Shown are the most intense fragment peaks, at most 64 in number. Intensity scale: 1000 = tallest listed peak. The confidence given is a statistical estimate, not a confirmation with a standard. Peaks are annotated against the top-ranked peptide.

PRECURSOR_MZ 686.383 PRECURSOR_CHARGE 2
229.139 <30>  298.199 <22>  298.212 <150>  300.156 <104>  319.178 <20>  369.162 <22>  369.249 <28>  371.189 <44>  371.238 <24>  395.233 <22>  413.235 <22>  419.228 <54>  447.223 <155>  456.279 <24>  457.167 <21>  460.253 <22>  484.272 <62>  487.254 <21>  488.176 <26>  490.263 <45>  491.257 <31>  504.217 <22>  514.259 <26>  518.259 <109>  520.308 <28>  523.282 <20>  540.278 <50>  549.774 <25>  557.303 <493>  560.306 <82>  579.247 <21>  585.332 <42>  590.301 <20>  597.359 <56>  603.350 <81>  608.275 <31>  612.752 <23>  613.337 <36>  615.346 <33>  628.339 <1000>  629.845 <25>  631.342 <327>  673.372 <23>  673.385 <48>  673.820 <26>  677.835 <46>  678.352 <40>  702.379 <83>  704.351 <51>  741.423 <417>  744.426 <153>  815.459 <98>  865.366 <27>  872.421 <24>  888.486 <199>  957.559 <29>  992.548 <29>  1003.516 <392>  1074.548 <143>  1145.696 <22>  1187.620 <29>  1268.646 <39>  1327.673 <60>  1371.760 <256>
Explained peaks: 460.253 -> y4; 557.303 -> y5; 628.339 -> y6; 741.423 -> y7; 888.486 -> y8; 1003.516 -> y9; 1074.548 -> y10; 1187.620 -> y11; 629.845 -> y12^2; 298.212 -> b3; 369.249 -> b4; 484.272 -> b5; 631.342 -> b6; 744.426 -> b7; 815.459 -> b8; 540.278 -> y5-17; 613.337 -> b6-18; 456.279 -> a5; 603.350 -> a6; 1371.760 -> parent; 300.156 -> int LAD; 371.189 -> int ALAD; 447.223 -> int LADF
Sequence: LALADFIAPEGVR
Match probability: 99%
Modifications: none | Formula: C63H102N16O18 | Theoretical neutral mass: 1370.7558 Da | Taxon: Akkermansia muciniphila | Observed mass: 1370.751 Da | Order not fixed by the main ion series: E10-R13

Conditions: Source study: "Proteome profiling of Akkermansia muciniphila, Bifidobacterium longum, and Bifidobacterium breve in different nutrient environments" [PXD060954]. This sample is of Akkermansia muciniphila ATCC BAA-835 origin. The sample: strain: ATCC BAA-835; treatment: monoculture; medium: BHI base medium; material: cell pellet; time: 24 h. Digestion: trypsin. The instrument used was timsTOF Pro.